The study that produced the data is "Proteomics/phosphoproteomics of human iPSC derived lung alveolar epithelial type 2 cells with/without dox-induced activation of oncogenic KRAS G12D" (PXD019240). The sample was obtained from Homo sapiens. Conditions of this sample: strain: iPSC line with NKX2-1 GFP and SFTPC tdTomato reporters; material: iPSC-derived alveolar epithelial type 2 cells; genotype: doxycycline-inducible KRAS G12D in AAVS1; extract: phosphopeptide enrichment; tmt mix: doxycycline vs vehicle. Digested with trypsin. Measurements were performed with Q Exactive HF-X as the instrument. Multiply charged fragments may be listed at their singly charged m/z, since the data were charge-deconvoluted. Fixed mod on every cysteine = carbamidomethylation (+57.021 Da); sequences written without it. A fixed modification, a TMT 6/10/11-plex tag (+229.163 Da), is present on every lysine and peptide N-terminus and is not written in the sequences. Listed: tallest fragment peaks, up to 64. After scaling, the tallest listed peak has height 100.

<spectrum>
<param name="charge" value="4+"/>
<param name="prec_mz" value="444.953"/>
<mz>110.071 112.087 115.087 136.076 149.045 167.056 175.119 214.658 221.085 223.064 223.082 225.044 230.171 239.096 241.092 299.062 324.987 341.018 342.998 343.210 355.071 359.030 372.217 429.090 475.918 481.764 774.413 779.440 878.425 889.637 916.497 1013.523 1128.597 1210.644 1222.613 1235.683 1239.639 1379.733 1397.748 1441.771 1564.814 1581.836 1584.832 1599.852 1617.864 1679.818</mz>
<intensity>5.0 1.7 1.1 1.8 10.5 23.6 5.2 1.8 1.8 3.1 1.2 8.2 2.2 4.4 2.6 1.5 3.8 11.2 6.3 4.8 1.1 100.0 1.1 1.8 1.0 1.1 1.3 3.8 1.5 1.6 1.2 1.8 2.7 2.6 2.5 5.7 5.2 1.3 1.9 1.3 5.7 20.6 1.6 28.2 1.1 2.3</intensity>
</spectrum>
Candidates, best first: {"RGGSGYHS[Phospho]RS[Phospho]PAR": "very weak", "RGGSGY[Phospho]HSRS[Phospho]PAR": "very weak", "RGGS[Phospho]GYHSRS[Phospho]PAR": "very weak", "RGGSGY[Phospho]HS[Phospho]RSPAR": "very weak"}
The doubt is over which residue is modified.
Protein match: Serine/arginine repetitive matrix protein 2 (SRRM2, Q9UQ35) | Taxon: Homo sapiens | Neutral mass: 1775.783 Da
Peak identities under the best match: y1 = 175.119, H immonium = 110.071, y3 = 343.210, intact tag = 230.171, Y immonium = 136.076, b8-H3PO4 = 1013.523, R-NH3 immonium = 112.087